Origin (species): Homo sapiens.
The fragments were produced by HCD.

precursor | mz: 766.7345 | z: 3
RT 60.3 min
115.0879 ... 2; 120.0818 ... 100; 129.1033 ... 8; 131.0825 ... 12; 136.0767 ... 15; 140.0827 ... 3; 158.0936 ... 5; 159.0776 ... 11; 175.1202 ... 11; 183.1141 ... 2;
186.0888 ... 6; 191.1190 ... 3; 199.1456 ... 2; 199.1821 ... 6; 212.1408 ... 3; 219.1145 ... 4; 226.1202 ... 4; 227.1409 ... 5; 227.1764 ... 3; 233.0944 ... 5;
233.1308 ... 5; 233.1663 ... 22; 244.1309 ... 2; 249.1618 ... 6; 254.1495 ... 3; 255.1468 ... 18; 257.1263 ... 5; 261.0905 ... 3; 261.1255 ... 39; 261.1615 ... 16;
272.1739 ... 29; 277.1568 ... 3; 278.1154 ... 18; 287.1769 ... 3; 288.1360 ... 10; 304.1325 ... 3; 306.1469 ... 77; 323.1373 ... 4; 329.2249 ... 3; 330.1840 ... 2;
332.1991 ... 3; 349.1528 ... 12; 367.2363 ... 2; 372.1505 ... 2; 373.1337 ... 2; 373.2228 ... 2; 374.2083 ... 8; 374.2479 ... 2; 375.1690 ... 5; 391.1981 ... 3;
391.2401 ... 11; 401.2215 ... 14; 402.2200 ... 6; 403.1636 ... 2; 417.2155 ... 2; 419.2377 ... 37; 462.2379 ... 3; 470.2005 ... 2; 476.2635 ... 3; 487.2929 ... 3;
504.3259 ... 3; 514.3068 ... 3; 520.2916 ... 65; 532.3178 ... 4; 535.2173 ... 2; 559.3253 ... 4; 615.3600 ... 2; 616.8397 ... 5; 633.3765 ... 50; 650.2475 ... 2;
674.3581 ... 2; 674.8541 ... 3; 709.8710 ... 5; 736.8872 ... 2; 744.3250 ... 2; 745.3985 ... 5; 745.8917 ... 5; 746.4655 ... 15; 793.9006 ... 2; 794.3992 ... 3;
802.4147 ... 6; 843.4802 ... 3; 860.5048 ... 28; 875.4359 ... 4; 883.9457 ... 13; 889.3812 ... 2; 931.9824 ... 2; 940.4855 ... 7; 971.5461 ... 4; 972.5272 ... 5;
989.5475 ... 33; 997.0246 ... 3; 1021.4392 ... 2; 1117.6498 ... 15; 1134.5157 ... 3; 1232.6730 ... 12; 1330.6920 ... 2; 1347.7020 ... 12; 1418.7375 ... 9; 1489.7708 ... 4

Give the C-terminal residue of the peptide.
R, arginine.

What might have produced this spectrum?
- SAFLIYNAADDKENLITFPR	99%

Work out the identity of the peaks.
y1 = 175.12, y2 = 272.17, y4 = 520.29, y5 = 633.38, y6 = 746.47, y7 = 860.50, y8 = 989.55, y9 = 1117.65, y9^2 = 559.33, y10 = 1232.67, y10^2 = 616.84, y11 = 1347.70, y11^2 = 674.36, y12 = 1418.74, y12^2 = 709.87, y13 = 1489.77, y13^2 = 745.40, y14^2 = 802.41, y15^2 = 883.95, y17^2 = 997.02, b2 = 159.08, b3 = 306.15, b5 = 532.32, b17^2 = 940.49, y1-NH3 = 158.09, y2-NH3 = 255.15, y3-NH3 = 402.22, y5-H2O = 615.36, y7-NH3 = 843.48, y8-H2O = 971.55, y8-NH3 = 972.53, y14-NH3^2 = 793.90, y15-NH3^2 = 875.44, y16-NH3^2 = 931.98, b3-H2O = 288.14, b4-H2O = 401.22, b5-H2O = 514.31, a2 = 131.08, internal-NA = 186.09, internal-AF-CO = 191.12, internal-LI-CO = 199.18, internal-AF = 219.11, internal-LI = 227.18, internal-FL-CO = 233.17, internal-DK = 244.13, internal-IY-CO = 249.16, internal-NAA = 257.13, internal-FL = 261.16, internal-IY = 277.16, internal-YN = 278.12, internal-AFL = 332.20, internal-YNA = 349.15, internal-FLI = 374.25, internal-IYN = 391.20, internal-IYNA = 462.24, immonium F = 120.08, immonium Y = 136.08, y11^2 13C = 674.85, y14-NH3^2 13C = 794.40

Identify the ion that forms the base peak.
The peak at m/z 120.0818 belongs to immonium F, i.e. the immonium ion of phenylalanine.

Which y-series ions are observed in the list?
y1, y2, y4, y5, y6, y7, y8, y9, y10, y11, y12, y13, y14, y15 and y17.

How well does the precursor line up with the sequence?
Compared with the calculated m/z (766.7303), the error amounts to +5.4 ppm.

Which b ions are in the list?
b2, b3, b5 and b17.